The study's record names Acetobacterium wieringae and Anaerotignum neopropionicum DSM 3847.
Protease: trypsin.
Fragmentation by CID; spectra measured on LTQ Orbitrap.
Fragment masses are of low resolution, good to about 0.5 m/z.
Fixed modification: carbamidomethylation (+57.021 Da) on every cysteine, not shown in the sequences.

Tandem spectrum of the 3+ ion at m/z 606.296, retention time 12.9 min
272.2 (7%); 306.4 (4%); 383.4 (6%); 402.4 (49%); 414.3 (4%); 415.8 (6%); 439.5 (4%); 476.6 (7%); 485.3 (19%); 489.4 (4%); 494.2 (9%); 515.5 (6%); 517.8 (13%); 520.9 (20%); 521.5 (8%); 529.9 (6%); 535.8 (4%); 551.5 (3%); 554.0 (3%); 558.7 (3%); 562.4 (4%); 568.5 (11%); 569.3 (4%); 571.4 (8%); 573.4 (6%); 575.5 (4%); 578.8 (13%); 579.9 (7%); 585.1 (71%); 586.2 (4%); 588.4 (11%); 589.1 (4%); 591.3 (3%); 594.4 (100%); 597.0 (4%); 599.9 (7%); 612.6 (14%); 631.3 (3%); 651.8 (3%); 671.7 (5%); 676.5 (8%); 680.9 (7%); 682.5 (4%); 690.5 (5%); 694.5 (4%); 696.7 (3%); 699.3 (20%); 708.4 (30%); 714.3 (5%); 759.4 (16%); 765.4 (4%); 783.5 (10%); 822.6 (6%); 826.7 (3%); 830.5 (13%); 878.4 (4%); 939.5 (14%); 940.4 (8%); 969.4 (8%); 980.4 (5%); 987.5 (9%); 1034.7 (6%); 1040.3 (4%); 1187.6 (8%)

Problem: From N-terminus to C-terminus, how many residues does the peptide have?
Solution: Number of residues: 17.

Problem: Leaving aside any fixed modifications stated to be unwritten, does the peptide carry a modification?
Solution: Yes, as follows: oxidation on M9 and oxidation on M11.

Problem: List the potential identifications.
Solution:
1) EGRNPQTGM[Oxidation]AM[Oxidation]PIPASK, 99%

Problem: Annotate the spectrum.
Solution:
y4 402.4
y5 515.5
y6 612.6
y7 759.4
y8 830.5
y8^2 415.8
y9^2 489.4
y10 1034.7
y10^2 517.8
y11^2 568.5
y13^2 680.9
b6 682.5
b7 783.5
b9 987.5
b9^2 494.2
b10^2 529.9
b12^2 651.8
b13^2 708.4
b7-18 765.4
b9-18^2 485.3
b10-18^2 520.9
b13-18^2 699.3
b11-18^2 or y6-18 594.4

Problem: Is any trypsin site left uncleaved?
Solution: missed=1; after R3.

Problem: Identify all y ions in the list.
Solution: y4, y5, y6, y7, y8, y9, y10, y11 and y13.

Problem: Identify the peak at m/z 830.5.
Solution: m/z 830.5 is assigned as y8, that is, the last 8 residues (AMPIPASK), charge 1+.